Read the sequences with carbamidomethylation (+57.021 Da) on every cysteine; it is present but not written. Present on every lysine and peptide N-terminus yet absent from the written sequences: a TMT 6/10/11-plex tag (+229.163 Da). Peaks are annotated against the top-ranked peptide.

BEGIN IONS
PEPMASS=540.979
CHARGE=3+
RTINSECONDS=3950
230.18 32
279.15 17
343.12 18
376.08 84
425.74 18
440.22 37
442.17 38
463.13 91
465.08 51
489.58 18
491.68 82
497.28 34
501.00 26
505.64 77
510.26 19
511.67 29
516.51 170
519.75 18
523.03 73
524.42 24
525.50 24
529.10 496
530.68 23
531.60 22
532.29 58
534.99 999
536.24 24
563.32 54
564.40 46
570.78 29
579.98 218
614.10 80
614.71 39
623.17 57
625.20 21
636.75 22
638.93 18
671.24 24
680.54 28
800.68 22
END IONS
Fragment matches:
m/z 376.08: y1 +K
m/z 463.13: y2 +S
m/z 343.12: b1 +L
m/z 671.24: b4 +LSQ
m/z 465.08: b6²⁺ +EE
m/z 529.10: b7²⁺ +Q
m/z 579.98: b8²⁺ +T
m/z 623.17: b9²⁺ +S
m/z 534.99: precursor-H2O³⁺
Hits:
- LLSQEEQTSK, probability 99%
Mods: only the fixed ones | Chemical formula: C64[13C]8H123N15[15N]2O24 | Theoretical neutral mass: 1619.9136 Da | Residues the ladder does not order: L2-Q4

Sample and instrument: The study covers Homo sapiens and Mus musculus. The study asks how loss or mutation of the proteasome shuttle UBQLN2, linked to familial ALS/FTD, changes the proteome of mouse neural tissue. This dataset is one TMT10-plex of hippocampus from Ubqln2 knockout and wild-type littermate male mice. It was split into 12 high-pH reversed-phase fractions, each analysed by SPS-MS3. Conditions of this sample: material: hippocampus; tmt channels: Ubqln2 knockout and wild type littermates mixed; method: TMT10-plex SPS-MS3, Orbitrap Fusion; fraction: 6. Proteolysis was carried out with trypsin. The spectra were recorded with CID fragmentation. Low-resolution MS/MS; allow 0.5 m/z on fragment masses.